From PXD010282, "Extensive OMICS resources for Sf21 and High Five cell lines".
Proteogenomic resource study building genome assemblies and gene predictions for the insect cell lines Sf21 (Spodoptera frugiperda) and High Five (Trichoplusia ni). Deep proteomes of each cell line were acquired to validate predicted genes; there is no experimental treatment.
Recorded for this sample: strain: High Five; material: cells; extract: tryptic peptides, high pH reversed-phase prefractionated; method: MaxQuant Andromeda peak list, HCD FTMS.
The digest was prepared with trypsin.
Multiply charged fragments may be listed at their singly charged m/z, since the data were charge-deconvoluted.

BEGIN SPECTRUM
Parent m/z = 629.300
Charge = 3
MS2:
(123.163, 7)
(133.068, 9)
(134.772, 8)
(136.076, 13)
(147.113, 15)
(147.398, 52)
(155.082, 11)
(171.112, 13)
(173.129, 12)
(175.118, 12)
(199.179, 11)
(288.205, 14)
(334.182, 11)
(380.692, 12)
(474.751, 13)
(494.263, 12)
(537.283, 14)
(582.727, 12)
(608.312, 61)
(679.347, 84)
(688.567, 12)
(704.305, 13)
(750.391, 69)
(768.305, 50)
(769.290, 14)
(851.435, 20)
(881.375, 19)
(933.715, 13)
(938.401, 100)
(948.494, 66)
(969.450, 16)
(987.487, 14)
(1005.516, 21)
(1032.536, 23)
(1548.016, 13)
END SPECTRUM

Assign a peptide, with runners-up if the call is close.
M[Oxidation]RN[Deamidated]GYELGPTAAANFTR
Estimated confidence: very likely, 95%

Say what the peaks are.
ion	m/z
y1	175.118
y4	537.283
y5	608.312
y6	679.347
y7	750.391
y8	851.435
y9	948.494
y9 2+	474.751
y10	1005.516
b6	768.305
b7	881.375
b8	938.401
y10-H2O	987.487
y10-H2O 2+	494.263
internal GP	155.082
internal LG	171.112
imm(Y)	136.076

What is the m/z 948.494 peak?
The ion observed at m/z 948.494 is y9. It represents the last 9 residues (PTAAANFTR), charge 1+.